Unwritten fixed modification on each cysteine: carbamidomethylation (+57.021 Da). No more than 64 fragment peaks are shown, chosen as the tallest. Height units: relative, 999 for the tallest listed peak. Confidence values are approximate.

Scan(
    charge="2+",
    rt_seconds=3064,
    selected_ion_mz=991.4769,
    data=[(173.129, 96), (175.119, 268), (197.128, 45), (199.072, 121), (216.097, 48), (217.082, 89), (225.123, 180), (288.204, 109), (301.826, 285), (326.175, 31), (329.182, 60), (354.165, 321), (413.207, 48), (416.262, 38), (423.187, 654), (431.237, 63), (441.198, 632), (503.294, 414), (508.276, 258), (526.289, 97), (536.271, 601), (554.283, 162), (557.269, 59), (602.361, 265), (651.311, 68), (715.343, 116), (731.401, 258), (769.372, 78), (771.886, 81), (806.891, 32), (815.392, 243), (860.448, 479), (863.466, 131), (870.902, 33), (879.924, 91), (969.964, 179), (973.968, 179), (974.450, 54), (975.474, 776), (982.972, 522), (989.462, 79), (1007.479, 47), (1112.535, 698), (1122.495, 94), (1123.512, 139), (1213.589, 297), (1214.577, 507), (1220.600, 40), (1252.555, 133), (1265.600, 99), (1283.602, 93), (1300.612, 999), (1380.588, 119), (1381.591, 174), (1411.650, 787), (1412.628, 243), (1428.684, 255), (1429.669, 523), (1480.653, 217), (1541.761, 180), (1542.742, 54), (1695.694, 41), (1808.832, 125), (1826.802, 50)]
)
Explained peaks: 175.12 y1 | 288.20 y2 | 416.26 y3 | 503.29 y4 | 602.36 y5 | 731.40 y6 | 860.45 y7 | 975.47 y8 | 1112.54 y9 | 1213.59 y10 | 1300.61 y11 | 1428.68 y12 | 1541.76 y13 | 225.12 b2 | 354.17 b3 | 441.20 b4 | 554.28 b5 | 769.37 b7 | 1007.48 b9 | 1122.50 b10 | 1380.59 b12 | 1411.65 y12-NH3 | 870.90 y15-NH3(2+) | 423.19 b4-H2O | 536.27 b5-H2O | 989.46 b9-H2O | 197.13 a2 | 326.18 a3 | 526.29 a5 | 982.97 parent-NH3(2+) | 199.07 internal ES-H2O | 216.10 internal QS | 217.08 internal ES | 329.18 internal SIQ | 1381.59 b12 13C
Best hit: (pyro)-QLESIQSTHDEEVSQLR, probability 99%
PTMs: cyclisation to pyroglutamate on the N-terminus | Elemental formula: C82H132N24O33 | Calculated monoisotopic mass: 1980.9389 Da | Matched intensity: 70% | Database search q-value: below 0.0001 | Protein match: GRIP domain-containing protein (SMACR_06246, A0A8S8ZCZ8) | Location: 61-77 | Protein's organism: Sordaria macrospora | Precursor neutral mass: 1980.939 Da | Residues the ladder does not order: Q1-L2

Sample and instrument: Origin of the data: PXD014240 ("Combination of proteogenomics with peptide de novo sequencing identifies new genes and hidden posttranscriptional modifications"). The biological source of the sample is Sordaria macrospora. Recorded for this sample: strain: R19027 (wild type); genotype: wild type; genome: PRJNA391581; material: mycelium; time: 7 days; medium: BMM liquid medium; method: trypsin digestion, pH 8. The sample was digested using trypsin.